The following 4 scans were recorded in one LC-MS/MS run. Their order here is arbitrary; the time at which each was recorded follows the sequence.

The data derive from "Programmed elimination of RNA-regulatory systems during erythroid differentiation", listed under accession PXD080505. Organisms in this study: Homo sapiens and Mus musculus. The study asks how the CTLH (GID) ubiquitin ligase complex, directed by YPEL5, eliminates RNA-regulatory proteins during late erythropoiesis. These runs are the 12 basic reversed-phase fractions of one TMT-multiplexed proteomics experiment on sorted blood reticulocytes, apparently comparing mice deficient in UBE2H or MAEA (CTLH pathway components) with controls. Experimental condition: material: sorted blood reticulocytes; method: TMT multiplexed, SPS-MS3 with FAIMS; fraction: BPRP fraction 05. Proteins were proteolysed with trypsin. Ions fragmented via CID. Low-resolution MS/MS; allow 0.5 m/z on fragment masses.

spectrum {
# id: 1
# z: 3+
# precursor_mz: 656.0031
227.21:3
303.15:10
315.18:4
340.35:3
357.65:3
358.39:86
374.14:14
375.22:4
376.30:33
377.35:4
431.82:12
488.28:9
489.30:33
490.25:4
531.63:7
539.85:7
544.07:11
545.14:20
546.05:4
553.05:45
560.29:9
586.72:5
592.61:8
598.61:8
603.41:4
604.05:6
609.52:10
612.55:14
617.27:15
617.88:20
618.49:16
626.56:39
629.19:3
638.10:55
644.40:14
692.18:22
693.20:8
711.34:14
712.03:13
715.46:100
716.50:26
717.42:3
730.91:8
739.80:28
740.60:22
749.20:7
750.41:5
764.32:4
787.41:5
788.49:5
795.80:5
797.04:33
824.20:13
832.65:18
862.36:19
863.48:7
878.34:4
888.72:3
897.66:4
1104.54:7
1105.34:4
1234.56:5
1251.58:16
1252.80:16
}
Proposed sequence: [Acetyl]-MEANGFGLQNFPELK[TMT6plex] - near certain
Fragment ions:
376.30	y_1
489.30	y_2
618.49	y_3
715.46	y_4
358.39	y_4++
609.52	y_8++
638.10	y_9++
711.34	y_10++
797.04	y_12++
832.65	y_13++
303.15	b_2
374.14	b_3
488.28	b_4
545.14	b_5
692.18	b_6
749.20	b_7
862.36	b_8
1251.58	b_11
626.56	b_11++
795.80	b_14++
617.27	b_11-H2O++
431.82	b_8++ or y_5++
553.05	y_7++ or b_10++
739.80	b_13++ or y_11++
377.35	y_1 iso1
490.25	y_2 iso1
546.05	b_5 iso1
693.20	b_6 iso1
716.50	y_4 iso1
863.48	b_8 iso1
Recorded at 82.0 min

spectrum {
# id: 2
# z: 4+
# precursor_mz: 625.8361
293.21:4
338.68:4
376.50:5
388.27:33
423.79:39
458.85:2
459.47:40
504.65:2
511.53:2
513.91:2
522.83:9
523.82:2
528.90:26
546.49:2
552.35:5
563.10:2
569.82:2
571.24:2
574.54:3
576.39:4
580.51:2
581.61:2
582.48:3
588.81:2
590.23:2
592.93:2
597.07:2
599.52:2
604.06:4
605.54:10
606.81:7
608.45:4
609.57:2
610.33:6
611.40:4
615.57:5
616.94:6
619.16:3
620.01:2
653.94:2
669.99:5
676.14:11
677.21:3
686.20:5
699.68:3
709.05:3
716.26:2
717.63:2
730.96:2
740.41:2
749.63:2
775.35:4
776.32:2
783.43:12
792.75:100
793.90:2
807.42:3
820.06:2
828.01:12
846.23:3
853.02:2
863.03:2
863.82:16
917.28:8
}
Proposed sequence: [TMT6plex]-GGTC[Carbamidomethyl]AVAAPFDTVHIPEATK[TMT6plex] - near certain
Fragment ions:
792.75	y_12++
528.90	y_12+++
828.01	y_13++
605.54	b_4
676.14	b_5
775.35	b_6
423.79	b_7++
917.28	b_8
807.42	b_14++
783.43	y_12-H2O++
522.83	y_12-H2O+++
863.82	b_15++ or y_14++
776.32	b_6 iso1
Recorded at 65.9 min

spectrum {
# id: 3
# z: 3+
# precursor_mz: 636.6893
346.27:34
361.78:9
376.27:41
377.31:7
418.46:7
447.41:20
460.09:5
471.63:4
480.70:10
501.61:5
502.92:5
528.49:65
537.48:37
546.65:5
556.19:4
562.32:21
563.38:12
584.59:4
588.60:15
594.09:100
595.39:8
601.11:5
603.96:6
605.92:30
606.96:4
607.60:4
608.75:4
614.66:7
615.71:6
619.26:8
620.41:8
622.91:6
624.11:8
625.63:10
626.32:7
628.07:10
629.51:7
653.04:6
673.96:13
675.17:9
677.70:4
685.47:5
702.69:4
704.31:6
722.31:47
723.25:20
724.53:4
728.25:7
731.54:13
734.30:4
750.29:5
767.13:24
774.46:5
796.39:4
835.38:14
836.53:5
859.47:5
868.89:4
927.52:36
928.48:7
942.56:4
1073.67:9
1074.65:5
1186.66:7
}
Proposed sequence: [TMT6plex]-TEQGTLTLLC[Carbamidomethyl]DAK[TMT6plex] - near certain
Fragment ions:
376.27	y_1
447.41	y_2
562.32	y_3
722.31	y_4
361.78	y_4++
835.38	y_5
859.47	b_6
480.70	b_7++
1073.67	b_8
537.48	b_8++
1186.66	b_9
594.09	b_9++
673.96	b_10++
731.54	b_11++
767.13	b_12++
704.31	y_4-H2O
528.49	b_8-H2O++
377.31	y_1 iso1
723.25	y_4 iso1
836.53	y_5 iso1
1074.65	b_8 iso1
Recorded at 60.6 min

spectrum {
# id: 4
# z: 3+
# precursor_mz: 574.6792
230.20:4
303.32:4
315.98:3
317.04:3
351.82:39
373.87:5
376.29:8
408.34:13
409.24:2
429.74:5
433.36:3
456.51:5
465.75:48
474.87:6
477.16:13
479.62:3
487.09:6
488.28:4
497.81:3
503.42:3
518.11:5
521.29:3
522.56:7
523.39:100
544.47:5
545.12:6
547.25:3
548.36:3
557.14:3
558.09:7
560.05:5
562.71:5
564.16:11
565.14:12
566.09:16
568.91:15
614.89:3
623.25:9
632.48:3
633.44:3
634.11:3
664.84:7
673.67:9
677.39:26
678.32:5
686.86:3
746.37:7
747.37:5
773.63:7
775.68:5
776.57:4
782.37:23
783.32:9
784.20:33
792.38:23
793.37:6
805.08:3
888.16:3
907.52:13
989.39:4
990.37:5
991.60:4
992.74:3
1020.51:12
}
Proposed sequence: [TMT6plex]-K[TMT6plex]DLDDISTK[TMT6plex] - near certain
Fragment ions:
376.29	y_1
477.16	y_2
564.16	y_3
677.39	y_4
792.38	y_5
907.52	y_6
1020.51	y_7
351.82	b_2++
408.34	b_3++
465.75	b_4++
523.39	b_5++
623.25	b_7++
673.67	b_8++
678.32	y_4 iso1
793.37	y_5 iso1
Recorded at 27.7 min